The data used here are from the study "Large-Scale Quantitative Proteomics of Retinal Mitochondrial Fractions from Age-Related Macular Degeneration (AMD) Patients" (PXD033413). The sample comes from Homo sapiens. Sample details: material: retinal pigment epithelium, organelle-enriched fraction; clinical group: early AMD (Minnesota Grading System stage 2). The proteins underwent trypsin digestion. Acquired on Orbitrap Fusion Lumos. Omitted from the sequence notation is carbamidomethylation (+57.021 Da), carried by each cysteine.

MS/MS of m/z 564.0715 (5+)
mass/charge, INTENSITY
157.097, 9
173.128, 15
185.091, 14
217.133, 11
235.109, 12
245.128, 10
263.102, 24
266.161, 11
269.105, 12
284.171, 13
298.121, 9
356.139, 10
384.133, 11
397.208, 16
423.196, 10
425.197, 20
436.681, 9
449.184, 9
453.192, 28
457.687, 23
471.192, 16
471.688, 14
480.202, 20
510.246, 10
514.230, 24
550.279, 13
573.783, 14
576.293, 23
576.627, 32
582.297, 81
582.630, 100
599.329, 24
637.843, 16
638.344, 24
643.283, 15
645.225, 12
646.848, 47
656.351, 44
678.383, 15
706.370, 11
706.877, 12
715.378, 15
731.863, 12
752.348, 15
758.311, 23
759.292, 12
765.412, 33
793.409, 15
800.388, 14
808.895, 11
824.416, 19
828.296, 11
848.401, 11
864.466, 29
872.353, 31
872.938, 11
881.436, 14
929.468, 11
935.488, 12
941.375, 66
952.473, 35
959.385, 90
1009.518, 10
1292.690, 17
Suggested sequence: LGDHGYDNSLPSMHPFLAAHGPAFHK
Probability correct: 99%
Theoretical neutral mass: 2815.3289 Da; Share of listed intensity explained: 58%; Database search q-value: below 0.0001; Stretches of unproven order: L1-H4, G5-Y6, S12-M13, P15-L17, P22-F24, H25-K26
Interpreted peaks: PS-CO internal (157.097) | PS internal (185.091) | PF-CO internal (217.133) | PF internal (245.128) | y2-H2O (266.161) | MH internal (269.105) | y2 (284.171) | SMH internal (356.139) | y7 2+ (397.208) | b4 (423.196) | b8 2+ (436.681) | PSMH internal (453.192) | b9-H2O 2+ (471.192) | b9-NH3 2+ (471.688) | y16 3+ (582.297) | y16 3+ M+1 (582.630) | y5 (599.329) | b6 (643.283) | y12 2+ (646.848) | y6 (656.351) | y13 2+ (715.378) | b7 (758.311) | y7 (793.409) | y15 2+ (824.416) | b8 (872.353) | y16 2+ (872.938) | y9 (935.488) | b9-H2O (941.375) | b9 (959.385) | y12 (1292.690)